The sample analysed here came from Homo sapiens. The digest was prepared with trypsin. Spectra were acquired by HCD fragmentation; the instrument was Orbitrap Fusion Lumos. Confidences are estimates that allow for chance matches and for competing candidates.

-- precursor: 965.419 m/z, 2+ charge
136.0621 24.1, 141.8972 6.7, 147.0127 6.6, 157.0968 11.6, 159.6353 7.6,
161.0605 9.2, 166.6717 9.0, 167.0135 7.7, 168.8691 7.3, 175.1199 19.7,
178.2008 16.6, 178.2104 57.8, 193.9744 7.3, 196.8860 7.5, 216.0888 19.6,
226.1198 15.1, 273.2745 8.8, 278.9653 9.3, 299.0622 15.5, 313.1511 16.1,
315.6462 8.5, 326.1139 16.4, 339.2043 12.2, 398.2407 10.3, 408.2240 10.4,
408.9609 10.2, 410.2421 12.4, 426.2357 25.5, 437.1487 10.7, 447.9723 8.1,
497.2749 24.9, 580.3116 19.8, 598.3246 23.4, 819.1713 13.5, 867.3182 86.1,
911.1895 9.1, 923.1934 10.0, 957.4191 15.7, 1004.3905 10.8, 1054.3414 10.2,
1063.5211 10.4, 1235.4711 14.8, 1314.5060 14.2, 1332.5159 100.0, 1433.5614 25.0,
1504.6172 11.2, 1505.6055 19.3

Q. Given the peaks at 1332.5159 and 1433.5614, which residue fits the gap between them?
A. Between the peaks lies a gap of 101.0455, matching threonine (T), for which the residue mass is 101.0477.

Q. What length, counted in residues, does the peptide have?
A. 18 amino acid residues.

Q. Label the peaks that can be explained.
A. 1332.5159 y12, 867.3182 y7, 426.2357 b4, 1433.5614 y13, 497.2749 b5, 598.3246 b6, 580.3116 b6-H2O, 175.1199 y1, 326.1139 y2, 313.1511 b3, 226.1198 internal PQ, 1235.4711 y11, 1314.5060 y12-H2O, 410.2421 internal PQLA, 339.2043 internal PQL, 157.0968 a2, 1504.6172 y14, 1004.3905 y8, 437.1487 y3-H2O, 1063.5211 b11, 408.2240 b4-H2O, 398.2407 a4

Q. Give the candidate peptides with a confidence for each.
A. SPQLATPGSSHPGEEEC(+47.98)R
Assignment confidence: good

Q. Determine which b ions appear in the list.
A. b3, b4, b5, b6 and b11.

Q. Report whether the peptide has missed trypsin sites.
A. None.

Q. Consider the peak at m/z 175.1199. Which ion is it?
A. The ion observed at m/z 175.1199 is y1. It represents the last residue (R), charge 1+.